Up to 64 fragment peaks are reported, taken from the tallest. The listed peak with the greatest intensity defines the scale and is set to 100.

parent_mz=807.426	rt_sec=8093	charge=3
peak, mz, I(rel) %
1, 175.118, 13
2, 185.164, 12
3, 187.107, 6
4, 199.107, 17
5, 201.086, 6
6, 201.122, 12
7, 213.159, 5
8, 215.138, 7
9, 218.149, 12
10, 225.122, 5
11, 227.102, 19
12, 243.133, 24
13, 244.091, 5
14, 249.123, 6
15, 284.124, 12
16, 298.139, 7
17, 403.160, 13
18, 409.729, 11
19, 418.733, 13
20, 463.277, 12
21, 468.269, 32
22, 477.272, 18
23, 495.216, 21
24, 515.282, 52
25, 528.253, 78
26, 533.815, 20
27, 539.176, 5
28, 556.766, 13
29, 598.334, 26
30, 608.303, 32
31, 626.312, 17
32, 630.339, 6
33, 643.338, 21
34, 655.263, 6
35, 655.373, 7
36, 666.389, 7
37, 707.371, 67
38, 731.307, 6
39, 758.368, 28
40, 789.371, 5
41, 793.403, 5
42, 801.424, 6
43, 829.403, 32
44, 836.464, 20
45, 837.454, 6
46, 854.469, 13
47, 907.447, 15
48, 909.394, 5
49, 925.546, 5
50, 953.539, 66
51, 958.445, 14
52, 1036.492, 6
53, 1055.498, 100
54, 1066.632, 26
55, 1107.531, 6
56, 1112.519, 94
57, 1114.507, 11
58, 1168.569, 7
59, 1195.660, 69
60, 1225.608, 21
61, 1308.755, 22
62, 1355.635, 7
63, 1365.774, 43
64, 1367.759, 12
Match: LRPEGLTSVLELGPEADQPEAAK
Conf.: 0.99
Mods: none | Backbone bonds with an ion: 13 of 22 | Residues whose order the peaks leave open: L1-L6, T7-S8, P19-A21, A22-K23
Ions assigned: 218.149 [y2]; 515.282 [y5]; 643.338 [y6]; 758.368 [y7]; 829.403 [y8]; 958.445 [y9]; 1055.498 [y10]; 528.253 [y10^2]; 1112.519 [y11]; 556.766 [y11^2]; 1225.608 [y12]; 666.389 [b6]; 854.469 [b8]; 953.539 [b9]; 477.272 [b9^2]; 1066.632 [b10]; 533.815 [b10^2]; 1195.660 [b11]; 598.334 [b11^2]; 1308.755 [b12]; 1365.774 [b13]; 201.122 [y2-NH3]; 626.312 [y6-NH3]; 175.118 [b3-H2O^2]; 836.464 [b8-H2O]; 837.454 [b8-NH3]; 418.733 [b8-H2O^2]; 468.269 [b9-H2O^2]; 925.546 [a9]; 801.424 [p-H2O^3]; 185.164 [int(VL-CO)]; 187.107 [int(SV)]; 199.107 [int(PE-CO)]; 201.086 [int(EA)]; 213.159 [int(VL)]; 215.138 [int(LT)]; 225.122 [int(LE-H2O)]; 227.102 [int(PE)]; 243.133 [int(LE)]; 244.091 [int(DQ)]; 284.124 [int(PEG)]; 298.139 [int(PEA)]

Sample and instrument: organism=Homo sapiens. Sample conditions: material: cultured cells; medium: RPMI 1640 with 10% fetal calf serum. Fragmentation was done with HCD.